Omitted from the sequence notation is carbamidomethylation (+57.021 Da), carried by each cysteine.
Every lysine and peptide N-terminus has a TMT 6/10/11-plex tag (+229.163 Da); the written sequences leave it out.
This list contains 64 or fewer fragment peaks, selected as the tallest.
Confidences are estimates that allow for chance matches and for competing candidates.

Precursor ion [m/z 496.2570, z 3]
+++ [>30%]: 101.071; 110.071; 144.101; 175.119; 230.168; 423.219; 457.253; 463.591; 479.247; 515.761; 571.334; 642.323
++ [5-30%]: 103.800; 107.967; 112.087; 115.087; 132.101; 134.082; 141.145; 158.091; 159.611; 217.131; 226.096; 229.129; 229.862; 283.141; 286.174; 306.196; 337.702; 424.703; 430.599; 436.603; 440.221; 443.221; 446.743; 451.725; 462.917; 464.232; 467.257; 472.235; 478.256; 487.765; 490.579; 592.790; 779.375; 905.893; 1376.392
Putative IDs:
- RTENDGQPGQR (very strong, 98%)
Mods: only the fixed ones; Precursor error: +0.3 ppm; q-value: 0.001; Source protein: Serine/threonine-protein kinase RIO2 (Riok2, Q9CQS5); Protein's organism: Mus musculus; Order taken from the database: R1-D5, P8-G9
Identified fragments:
175.119 → y1 +R
457.253 → y4 +PGQ
229.129 → y4 2+
642.323 → y6 +GQ
423.219 → b5 2+
451.725 → b6 2+ +G
515.761 → b7 2+ +Q
592.790 → b9 2+ +PG
158.091 → y1-NH3
440.221 → y4-NH3
443.221 → b6-NH3 2+
490.579 → precursor-NH3 3+
283.141 → internal GQP
101.071 → imm. Q
112.087 → imm. R-NH3
230.168 → intact tag

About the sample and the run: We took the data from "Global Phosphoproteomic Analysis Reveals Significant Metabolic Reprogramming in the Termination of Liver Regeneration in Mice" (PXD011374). Source species: Mus musculus. Sample details: material: liver; extract: phosphopeptides (IMAC enrichment). Protein digestion was performed with trypsin. Spectra were acquired by HCD fragmentation; the instrument was Q Exactive Plus.